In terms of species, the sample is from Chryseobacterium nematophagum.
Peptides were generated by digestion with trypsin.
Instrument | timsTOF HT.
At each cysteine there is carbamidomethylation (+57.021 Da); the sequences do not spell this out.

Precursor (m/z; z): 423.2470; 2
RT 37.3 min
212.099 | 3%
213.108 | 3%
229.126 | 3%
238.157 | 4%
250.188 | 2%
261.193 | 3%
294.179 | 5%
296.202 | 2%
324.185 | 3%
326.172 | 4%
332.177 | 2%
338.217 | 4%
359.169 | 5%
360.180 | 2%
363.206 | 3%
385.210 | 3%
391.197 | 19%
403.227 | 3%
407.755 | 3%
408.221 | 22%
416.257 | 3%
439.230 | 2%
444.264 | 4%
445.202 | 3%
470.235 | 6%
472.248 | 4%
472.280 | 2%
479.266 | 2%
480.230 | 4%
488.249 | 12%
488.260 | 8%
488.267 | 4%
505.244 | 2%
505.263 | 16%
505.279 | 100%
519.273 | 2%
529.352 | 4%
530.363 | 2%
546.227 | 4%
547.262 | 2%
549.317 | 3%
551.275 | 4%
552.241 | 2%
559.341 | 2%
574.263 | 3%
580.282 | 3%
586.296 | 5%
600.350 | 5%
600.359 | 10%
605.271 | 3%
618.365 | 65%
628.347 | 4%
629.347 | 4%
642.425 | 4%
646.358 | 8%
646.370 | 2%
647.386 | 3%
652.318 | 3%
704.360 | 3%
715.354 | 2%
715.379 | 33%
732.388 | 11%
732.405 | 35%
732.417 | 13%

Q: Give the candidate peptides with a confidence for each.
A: LNLPNFK 99%

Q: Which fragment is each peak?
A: y2 = 294.179 | y3-NH3 = 391.197 | y3 = 408.221 | NLPN internal = 439.230 | y4-NH3 = 488.249 | y4 = 505.279 | y5 = 618.365 | y6-NH3 = 715.379 | y6 = 732.405

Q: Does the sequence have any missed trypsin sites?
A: The peptide contains none.

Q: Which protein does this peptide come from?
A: Gingipain domain-containing protein (D1632_07895, A0A3M7L9W7), residues 39 to 45; the same sequence is also encoded elsewhere (other genes: 1).

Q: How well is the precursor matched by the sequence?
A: -1.5 ppm, based on a calculated m/z of 423.2476.